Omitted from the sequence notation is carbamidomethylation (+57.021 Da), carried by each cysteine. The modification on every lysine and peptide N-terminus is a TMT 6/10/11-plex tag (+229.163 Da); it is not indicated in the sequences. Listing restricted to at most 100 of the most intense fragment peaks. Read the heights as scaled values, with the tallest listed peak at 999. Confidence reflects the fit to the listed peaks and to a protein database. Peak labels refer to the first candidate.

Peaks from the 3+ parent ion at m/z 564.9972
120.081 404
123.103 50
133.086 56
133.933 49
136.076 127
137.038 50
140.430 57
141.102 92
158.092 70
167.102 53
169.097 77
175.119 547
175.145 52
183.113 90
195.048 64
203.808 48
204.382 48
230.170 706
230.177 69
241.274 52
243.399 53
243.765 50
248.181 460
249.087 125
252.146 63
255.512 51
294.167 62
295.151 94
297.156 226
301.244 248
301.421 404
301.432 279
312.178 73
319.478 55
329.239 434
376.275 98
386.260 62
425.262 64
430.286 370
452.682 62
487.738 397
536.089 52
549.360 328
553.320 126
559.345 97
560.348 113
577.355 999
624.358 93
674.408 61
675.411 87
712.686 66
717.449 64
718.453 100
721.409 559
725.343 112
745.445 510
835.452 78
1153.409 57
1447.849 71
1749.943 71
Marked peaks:
175.119: y1 +R
312.178: y2 +H
425.262: y3 +L
553.320: y4 +Q
624.358: y5 +A
721.409: y6 +P
835.452: y7 +N
329.239: b1 +V
430.286: b2 +T
577.355: b3 +F
674.408: b4 +P
745.445: b5 +A
158.092: y1-NH3
294.167: y2-H2O
295.151: y2-NH3
559.345: b3-H2O
301.244: a1
549.360: a3
717.449: a5
141.102: internal PA-CO
169.097: internal PA
297.156: internal PAQ
120.081: immonium F
230.170: whole tag
Likeliest peptide: VTFPALNPAQLHR (firm)
Chemical formula: C75[13C]4H126N21[15N]O19
Theoretical neutral mass: 1691.9674 Da
Precursor mass error: +1.4 ppm
Intensity explained: 63%
Bonds covered: 12 of 12
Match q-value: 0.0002
Source protein: Ras-associating and dilute domain-containing protein (Radil, Q69Z89)
Location: 749-761
Taxon: Mus musculus
Neutral mass: 1691.970 Da
Order taken from the database: none

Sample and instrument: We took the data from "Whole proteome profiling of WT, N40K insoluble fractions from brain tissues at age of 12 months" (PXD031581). The sample was taken from Mus musculus. The sample: run type: fraction series; material: hippocampus; time: 12 months of age; extract: RIPA-insoluble fraction (8 M urea, 2% SDS); tmt mix: wild type and N40K transgenic; fraction: 30. Peptides were produced with trypsin as the protease. For these measurements the instrument was Q Exactive HF and fragmentation was done by HCD.